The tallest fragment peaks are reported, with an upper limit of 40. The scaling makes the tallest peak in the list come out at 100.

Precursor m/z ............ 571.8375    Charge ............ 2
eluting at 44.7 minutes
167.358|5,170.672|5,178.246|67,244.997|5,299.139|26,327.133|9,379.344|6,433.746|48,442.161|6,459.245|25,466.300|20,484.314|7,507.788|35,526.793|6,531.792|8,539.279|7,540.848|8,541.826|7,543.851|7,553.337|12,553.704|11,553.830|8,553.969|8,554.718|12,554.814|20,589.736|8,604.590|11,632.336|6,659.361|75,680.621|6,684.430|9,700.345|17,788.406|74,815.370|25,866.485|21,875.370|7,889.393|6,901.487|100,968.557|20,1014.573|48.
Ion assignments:
y3	459.245
b4-H2O	466.300
b4	484.314
y8(2+)	507.788
b5-H2O	553.337
y5	659.361
b6	684.430
y6	788.406
y7	901.487
b8	968.557
y8	1014.573
Rank 1: KLLESIFHR
Confidence: 0.99
Calculated monoisotopic mass: 1141.6608 Da; Share of listed intensity explained: 53%; Backbone bonds with an ion: 6 of 8; From protein: Ubiquitin-conjugating enzyme E2 Q1 (UBE2Q1, Q7Z7E8); Protein's organism: Homo sapiens; Neutral mass: 1141.660 Da

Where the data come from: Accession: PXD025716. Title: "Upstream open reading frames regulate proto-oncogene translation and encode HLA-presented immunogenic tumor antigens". The sample was obtained from Homo sapiens. Sample conditions: material: CD34-enriched hematopoietic progenitor cells from mobilized blood; clinical group: benign (no hematological malignancy); extract: HLA class I peptides (W6/32 immunoaffinity); method: nano-LC-MS/MS, Orbitrap Fusion Lumos, CID, positive. No protease step here; the peptides were measured undigested. Fragmentation type: CID.